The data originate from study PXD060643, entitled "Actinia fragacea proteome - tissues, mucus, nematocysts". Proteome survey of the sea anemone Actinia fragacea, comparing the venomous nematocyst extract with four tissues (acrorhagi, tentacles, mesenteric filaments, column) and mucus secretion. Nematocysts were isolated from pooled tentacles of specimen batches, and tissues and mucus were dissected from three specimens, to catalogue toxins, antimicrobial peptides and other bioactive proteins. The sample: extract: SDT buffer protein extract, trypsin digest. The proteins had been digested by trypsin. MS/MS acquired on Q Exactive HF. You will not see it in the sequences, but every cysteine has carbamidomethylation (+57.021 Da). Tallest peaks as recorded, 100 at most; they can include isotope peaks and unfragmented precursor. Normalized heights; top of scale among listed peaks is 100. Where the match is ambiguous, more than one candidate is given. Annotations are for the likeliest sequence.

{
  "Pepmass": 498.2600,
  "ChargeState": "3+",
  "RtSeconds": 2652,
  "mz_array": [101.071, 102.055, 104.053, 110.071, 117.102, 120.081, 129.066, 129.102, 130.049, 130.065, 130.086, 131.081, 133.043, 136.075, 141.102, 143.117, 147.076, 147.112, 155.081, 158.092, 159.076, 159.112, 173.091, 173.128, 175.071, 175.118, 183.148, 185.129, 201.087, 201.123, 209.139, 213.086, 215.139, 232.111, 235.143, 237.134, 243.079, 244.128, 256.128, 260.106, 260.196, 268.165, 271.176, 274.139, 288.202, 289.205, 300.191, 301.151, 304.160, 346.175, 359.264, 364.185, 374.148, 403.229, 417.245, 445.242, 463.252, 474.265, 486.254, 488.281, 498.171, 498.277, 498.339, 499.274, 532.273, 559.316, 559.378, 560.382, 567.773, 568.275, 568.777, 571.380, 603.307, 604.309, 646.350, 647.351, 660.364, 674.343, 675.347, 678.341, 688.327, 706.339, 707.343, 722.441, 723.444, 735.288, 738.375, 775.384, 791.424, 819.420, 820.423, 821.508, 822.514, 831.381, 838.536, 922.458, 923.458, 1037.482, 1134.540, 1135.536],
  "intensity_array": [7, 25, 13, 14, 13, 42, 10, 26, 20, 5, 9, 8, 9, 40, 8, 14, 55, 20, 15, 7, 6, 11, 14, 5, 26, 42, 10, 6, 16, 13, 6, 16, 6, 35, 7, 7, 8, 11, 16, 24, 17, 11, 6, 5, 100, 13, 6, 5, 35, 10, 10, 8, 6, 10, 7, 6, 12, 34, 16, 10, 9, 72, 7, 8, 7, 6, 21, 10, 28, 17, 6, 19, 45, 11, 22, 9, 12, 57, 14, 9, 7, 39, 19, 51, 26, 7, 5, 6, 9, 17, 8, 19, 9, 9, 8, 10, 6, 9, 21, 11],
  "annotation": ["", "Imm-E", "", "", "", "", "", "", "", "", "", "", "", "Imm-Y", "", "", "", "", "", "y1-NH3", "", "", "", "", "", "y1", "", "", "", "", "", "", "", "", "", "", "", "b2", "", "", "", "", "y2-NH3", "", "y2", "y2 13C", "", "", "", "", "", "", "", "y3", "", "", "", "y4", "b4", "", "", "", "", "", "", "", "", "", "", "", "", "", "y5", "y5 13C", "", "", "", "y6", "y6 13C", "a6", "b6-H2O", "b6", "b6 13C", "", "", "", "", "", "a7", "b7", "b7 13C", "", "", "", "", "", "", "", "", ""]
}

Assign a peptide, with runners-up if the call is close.
KDEIYGIAEADLR (99%)

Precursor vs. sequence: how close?
Calculated m/z 498.2596 implies an error of +0.8 ppm.

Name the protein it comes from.
Failed axon connections homolog (LOC116292858, A0A6P8HM51, Actinia tenebrosa), residues 217 to 229.

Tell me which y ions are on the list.
y1, y2, y3, y4, y5 and y6.